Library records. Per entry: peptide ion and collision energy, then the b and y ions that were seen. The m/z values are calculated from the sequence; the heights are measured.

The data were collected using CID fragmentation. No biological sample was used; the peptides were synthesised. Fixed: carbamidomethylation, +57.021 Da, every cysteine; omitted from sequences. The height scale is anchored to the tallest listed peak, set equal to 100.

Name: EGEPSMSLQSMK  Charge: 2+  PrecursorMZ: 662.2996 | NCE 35
278.153;2 = y2
316.114;12 = b3
365.185;19 = y3
493.244;10 = y4
504.746;100 = y9(2+)
569.268;40 = y10(2+)
597.778;2 = y11(2+)
606.328;9 = y5
631.239;4 = b6
693.360;36 = y6
718.271;1 = b7
824.400;12 = y7
831.355;2 = b8
911.432;7 = y8
959.414;4 = b9
1008.485;73 = y9
1137.528;1 = y10
1177.486;2 = b11

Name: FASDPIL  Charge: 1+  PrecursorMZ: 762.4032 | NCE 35
245.186;2 = y2
342.239;67 = y3
421.172;14 = b4
457.266;9 = y4
518.225;10 = b5
544.298;12 = y5
615.335;2 = y6
631.309;100 = b6

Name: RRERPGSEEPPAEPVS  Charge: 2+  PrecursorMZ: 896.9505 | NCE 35
313.210;16 = b2
549.276;4 = b9(2+)
598.353;4 = b4
681.847;16 = b12(2+)
695.406;32 = b5
696.356;100 = y7
746.369;48 = b13(2+)
818.900;24 = y15(2+)
825.399;4 = y8
839.459;4 = b7
844.429;40 = b15(2+)
968.502;24 = b8
1097.545;32 = b9
1098.495;12 = y11
1195.548;8 = y12
1351.649;8 = y13
1480.691;8 = y14

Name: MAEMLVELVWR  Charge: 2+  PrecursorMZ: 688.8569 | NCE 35
203.085;2 = b2
332.127;17 = b3
361.198;93 = y2
401.235;2 = y6(2+)
457.777;2 = y7(2+)
460.267;61 = y3
463.168;12 = b4
523.297;9 = y8(2+)
573.351;47 = y4
576.252;52 = b5
587.818;9 = y9(2+)
623.337;14 = y10(2+)
675.320;48 = b6
702.393;79 = y5
801.462;100 = y6
804.363;35 = b7
914.546;35 = y7
917.447;58 = b8
1016.516;94 = b9
1045.586;19 = y8
1174.629;11 = y9
1202.595;18 = b10
1245.666;3 = y10